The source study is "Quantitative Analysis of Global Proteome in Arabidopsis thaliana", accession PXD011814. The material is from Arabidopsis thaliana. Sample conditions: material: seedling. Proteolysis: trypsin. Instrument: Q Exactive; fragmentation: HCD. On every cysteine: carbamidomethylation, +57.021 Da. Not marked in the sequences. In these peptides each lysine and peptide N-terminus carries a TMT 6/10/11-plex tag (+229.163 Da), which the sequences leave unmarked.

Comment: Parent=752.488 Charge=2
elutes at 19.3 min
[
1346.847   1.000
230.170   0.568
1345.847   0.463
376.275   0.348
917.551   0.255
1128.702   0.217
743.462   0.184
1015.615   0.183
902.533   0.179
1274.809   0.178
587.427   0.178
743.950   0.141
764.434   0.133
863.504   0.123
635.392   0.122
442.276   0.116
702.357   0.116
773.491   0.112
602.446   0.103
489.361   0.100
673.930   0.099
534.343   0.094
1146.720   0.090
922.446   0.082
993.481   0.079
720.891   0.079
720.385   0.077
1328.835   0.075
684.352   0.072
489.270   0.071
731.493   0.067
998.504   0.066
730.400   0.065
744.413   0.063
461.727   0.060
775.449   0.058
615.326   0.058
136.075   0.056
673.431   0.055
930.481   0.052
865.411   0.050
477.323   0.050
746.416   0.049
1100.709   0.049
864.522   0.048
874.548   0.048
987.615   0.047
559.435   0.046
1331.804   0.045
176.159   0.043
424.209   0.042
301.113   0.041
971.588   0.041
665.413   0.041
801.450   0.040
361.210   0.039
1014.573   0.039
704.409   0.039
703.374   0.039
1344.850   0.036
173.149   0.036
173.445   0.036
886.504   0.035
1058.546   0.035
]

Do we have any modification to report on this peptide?
No, none.

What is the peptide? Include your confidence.
KGEELLK (prob. 0.85); KGEEILK (prob. 0.10)

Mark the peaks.
230.170 = whole tag | 376.275 = y1 | 489.361 = y2 | 559.435 = a1 | 587.427 = b1 | 602.446 = y3 | 731.493 = y4 | 773.491 = b3 | 902.533 = b4 | 917.551 = y6 | 1015.615 = b5 | 1100.709 = a6 | 1128.702 = b6